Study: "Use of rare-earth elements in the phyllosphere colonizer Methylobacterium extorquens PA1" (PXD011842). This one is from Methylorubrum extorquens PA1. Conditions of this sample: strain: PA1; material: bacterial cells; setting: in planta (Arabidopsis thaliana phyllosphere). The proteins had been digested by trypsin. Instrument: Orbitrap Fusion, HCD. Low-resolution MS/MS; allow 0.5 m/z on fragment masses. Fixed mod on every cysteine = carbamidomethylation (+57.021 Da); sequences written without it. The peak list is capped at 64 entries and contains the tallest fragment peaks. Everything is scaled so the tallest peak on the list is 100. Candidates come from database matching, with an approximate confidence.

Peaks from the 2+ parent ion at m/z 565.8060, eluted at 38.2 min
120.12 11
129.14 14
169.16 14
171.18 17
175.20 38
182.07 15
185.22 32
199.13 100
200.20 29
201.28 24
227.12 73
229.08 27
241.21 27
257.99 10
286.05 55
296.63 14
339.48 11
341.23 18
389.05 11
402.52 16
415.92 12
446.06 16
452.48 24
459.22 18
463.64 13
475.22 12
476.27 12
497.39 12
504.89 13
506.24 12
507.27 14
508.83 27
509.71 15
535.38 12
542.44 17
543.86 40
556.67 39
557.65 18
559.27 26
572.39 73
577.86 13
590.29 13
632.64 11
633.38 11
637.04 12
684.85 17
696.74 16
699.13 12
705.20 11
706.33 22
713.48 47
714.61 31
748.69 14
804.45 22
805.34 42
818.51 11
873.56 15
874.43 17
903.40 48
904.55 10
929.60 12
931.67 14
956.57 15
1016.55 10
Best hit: TRWDLGGAVR (prob. 80%); LLVVDDHYR with an M+1 precursor (prob. 10%)
Measured neutral mass: 1129.597 Da
Interpreted peaks under the best match:
175.20 → y1
241.21 → b2-17
257.99 → b2
459.22 → y5
556.67 → p-18^2
559.27 → b4
572.39 → y6
873.56 → y8
956.57 → b9